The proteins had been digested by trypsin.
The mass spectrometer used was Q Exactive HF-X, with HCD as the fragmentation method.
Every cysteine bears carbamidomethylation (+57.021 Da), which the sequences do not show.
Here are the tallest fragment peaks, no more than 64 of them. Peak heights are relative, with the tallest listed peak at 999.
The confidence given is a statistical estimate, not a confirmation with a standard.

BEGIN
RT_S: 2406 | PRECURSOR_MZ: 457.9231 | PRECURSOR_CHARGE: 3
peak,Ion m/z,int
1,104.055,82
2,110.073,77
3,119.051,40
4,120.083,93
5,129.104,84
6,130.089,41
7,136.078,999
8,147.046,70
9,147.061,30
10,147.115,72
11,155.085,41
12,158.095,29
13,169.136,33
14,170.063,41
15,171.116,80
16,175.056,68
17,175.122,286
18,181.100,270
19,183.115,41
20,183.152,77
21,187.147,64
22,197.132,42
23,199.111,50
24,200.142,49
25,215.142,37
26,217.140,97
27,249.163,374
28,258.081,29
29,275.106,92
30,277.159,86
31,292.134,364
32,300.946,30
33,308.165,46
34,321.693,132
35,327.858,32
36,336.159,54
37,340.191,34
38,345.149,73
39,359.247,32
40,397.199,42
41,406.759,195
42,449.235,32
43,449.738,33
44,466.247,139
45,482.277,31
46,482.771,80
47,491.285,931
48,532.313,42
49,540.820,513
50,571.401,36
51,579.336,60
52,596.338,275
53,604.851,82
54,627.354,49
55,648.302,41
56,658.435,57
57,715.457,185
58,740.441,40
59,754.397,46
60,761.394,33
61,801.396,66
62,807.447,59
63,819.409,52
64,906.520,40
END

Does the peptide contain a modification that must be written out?
Modifications to report: none.

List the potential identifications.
{"YQVPIEVRPDR": "99%"}

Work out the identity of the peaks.
immonium Y at 136.078, y(1)-NH3 at 158.095, int VP-CO at 169.136, y(1) at 175.122, int VP at 197.132, b(2)-NH3 at 275.106, b(2) at 292.134, y(5)²⁺ at 321.693, y(8)³⁺ at 327.858, int PIE at 340.191, y(8)-H2O²⁺ at 482.277, y(8)-NH3²⁺ at 482.771, y(8)²⁺ at 491.285, y(9)²⁺ at 540.820, y(10)-NH3²⁺ at 596.338, y(10)²⁺ at 604.851, y(6)-NH3 at 754.397